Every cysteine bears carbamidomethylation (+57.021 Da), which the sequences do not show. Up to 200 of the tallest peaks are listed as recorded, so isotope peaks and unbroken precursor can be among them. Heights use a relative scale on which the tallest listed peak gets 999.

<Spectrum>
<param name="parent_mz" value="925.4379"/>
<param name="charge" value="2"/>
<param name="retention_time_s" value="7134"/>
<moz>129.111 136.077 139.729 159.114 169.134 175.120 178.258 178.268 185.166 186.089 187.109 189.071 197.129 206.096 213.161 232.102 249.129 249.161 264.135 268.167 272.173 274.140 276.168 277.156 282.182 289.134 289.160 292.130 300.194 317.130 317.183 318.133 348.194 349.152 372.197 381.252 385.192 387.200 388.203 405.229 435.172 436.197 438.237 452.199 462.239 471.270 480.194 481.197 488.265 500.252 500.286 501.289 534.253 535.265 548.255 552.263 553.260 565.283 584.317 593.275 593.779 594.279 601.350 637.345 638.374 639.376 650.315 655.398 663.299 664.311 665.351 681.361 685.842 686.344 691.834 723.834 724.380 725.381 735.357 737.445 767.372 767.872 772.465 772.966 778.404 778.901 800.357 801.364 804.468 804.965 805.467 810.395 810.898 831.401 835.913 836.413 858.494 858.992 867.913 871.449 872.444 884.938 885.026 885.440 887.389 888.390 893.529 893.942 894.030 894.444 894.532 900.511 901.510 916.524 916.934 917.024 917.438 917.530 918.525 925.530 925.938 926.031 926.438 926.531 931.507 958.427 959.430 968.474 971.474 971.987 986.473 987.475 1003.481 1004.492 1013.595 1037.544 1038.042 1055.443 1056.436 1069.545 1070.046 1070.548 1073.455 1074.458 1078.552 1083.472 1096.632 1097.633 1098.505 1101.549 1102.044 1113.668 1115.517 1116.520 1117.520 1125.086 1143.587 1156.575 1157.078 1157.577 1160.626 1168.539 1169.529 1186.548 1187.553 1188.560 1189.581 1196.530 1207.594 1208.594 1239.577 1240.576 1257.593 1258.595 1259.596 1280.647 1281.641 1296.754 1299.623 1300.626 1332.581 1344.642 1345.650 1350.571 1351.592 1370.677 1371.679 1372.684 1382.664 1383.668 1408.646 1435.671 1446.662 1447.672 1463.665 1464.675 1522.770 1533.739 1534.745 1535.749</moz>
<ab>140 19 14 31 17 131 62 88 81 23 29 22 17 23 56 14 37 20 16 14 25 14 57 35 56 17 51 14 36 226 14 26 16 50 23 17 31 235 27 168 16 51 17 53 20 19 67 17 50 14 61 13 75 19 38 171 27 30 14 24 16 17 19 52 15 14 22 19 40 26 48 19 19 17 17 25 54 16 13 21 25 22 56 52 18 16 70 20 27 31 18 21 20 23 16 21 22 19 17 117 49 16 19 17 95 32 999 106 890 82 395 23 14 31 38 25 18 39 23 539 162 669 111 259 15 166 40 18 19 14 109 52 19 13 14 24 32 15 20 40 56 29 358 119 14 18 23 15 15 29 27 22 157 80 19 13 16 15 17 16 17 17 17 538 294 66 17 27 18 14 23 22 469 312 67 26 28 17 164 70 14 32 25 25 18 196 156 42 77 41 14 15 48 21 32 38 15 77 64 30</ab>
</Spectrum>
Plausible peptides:
- MGQYLAAEDFSHLPDR (very strong)
Mods: none | Formula: C81H120N22O26S | Precursor error: +8.0 ppm | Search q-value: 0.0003 | From protein: Nitrogenase-stabilizing/protective protein NifW (nifW, Q8KLB6) | Location: 53-68 | Precursor neutral mass: 1848.861 Da | Stretches of unproven order: M1-G2, P14-D15
Assignments: 1186.548: y10, 1257.593: y11, 1258.595: y11+i, 1187.553: y10+i, 387.200: y3, 317.130: b3, 1370.677: y12, 1115.517: y9, 1371.679: y12+i, 175.120: y1, 871.449: y7, 986.473: y8, 1116.520: y9+i, 1533.739: y13, 1259.596: y11+2i, 480.194: b4, 1188.560: y10+2i, 1534.745: y13+i, 500.286: y4, 724.380: y6, 452.199: a4, 987.475: y8+i, 637.345: y5, 349.152: int. GQY, 1372.684: y12+2i, 1464.675: b13+i, 1463.665: b13, 1535.749: y13+2i, 565.283: a5, 388.203: y3+i, 318.133: b3+i, 664.311: b6, 767.372: y13^2, 593.275: b5, 1239.577: y11-H2O, 831.401: y14^2, 189.071: b2, 767.872: y13^2+i, 1240.576: y11-H2O+i, 462.239: int. GQYL, 1117.520: y9+2i, 685.842: y12^2, 136.077: imm. Y, 1168.539: y10-H2O, 594.279: b5+i, 481.197: b4+i, 289.134: a3, 686.344: y12^2+i, 725.381: y6+i, 348.194: int. YLA, 1435.671: a13, 1332.581: b12-H2O, 501.289: y4+i, 735.357: b7

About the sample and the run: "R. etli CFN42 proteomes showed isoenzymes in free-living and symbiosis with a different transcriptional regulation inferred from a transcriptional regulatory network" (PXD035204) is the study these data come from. The sample is from Rhizobium etli CFN 42. Experimental condition: strain: CFN42; material: bacteroids from root nodules; setting: symbiosis with Phaseolus vulgaris; time: 18 days post-inoculation. For digestion, trypsin was used. Acquisition: HCD on LTQ.